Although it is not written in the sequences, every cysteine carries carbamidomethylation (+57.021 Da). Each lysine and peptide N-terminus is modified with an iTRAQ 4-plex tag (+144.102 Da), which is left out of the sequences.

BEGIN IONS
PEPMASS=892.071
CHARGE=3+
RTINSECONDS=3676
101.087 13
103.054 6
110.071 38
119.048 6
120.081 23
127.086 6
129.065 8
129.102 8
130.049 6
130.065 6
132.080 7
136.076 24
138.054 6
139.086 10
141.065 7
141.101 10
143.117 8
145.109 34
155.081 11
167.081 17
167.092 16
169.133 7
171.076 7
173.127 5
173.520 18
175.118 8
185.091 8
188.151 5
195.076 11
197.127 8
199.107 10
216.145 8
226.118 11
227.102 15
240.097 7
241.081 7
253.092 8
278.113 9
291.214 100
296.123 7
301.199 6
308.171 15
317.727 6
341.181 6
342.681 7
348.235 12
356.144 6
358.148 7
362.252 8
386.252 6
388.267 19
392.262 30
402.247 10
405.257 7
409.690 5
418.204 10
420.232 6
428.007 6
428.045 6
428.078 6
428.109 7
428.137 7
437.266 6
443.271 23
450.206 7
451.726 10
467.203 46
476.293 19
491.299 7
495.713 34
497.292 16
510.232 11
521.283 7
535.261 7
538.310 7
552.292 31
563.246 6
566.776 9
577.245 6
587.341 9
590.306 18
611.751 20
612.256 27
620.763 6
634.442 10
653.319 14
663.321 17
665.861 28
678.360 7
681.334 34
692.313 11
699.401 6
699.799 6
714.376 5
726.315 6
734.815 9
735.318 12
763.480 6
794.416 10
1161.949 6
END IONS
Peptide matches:
- ATFGCHDGYSLDGPEEIECTK - 99%
Modifications: only the fixed ones; Formula: C108[13C]6H172N28[15N]2O40S2; Monoisotopic mass: 2673.1931 Da; Share of listed intensity explained: 43%; Cleavages seen: 13 of 20; Protein match: Beta-2-glycoprotein 1 (APOH, P02749); Residues: 230-250; Taxon: Homo sapiens; Neutral mass: 2673.191 Da
What each peak is:
| m/z | ion |
|---|---|
| 291.214 | y1 |
| 467.203 | b7(2+) |
| 110.071 | imm(H) |
| 495.713 | b8(2+) |
| 145.109 | intact tag |
| 681.334 | y4 |
| 552.292 | y3 |
| 392.262 | y2 |
| 612.256 | b10-H2O(2+)+i |
| 136.076 | imm(Y) |
| 120.081 | imm(F) |
| 611.751 | b10-H2O(2+) |
| 663.321 | y4-H2O |
| 735.318 | b12(2+)+i |
| 794.416 | y5 |
| 734.815 | b12(2+) |
| 216.145 | b1 |
| 521.283 | b4 |
| 535.261 | y3-NH3 |
| 356.144 | internal PEE |
| 577.245 | b9(2+) |
| 620.763 | b10(2+) |
| 409.690 | b6(2+) |
| 188.151 | a1 |

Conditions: In terms of species, the sample is from Homo sapiens. The sample: material: brain vessel tissue; groups in itraq mix: control and three intracranial aneurysm subgroups (pooled). The enzyme used for digestion was trypsin. Which instrument and fragmentation? LTQ Orbitrap and HCD.